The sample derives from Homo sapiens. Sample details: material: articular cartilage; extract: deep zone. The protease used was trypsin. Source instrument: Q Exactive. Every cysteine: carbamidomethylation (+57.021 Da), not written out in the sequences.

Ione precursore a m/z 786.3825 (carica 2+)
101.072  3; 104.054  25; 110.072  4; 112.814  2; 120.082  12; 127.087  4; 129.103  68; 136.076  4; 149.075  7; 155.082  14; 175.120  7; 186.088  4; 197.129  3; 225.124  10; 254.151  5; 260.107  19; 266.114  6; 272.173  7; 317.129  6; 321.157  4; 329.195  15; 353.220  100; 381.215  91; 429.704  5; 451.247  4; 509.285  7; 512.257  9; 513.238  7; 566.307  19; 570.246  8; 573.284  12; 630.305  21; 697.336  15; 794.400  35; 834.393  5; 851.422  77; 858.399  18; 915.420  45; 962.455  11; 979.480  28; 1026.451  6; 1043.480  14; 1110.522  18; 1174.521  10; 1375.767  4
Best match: QLGVMQGPMGP[Oxidation]MGPR, 55%; or QLGVMQGPMGPM[Oxidation]GPR, 45%
Too few site-determining ions to place the modification firmly.
From protein: Collagen alpha-1(II) chain (COL2A1, P02458)
Species: Homo sapiens
Observed mass: 1570.750 Da
Explained peaks (first sequence):
mz,ion
175.12,y1
272.17,y2
329.20,y3
573.28,y5
630.31,y6
858.40,y8
429.70,y8^2
915.42,y9
1043.48,y10
1174.52,y11
1026.45,y10-NH3
225.12,b2-NH3
381.22,b4-NH3
512.26,b5-NH3
697.34,b7-NH3
101.07,a1
127.09,int(GP-CO)
155.08,int(GP)
186.09,int(QG)
260.11,int(MQ)
317.13,int(MQG)
104.05,M immonium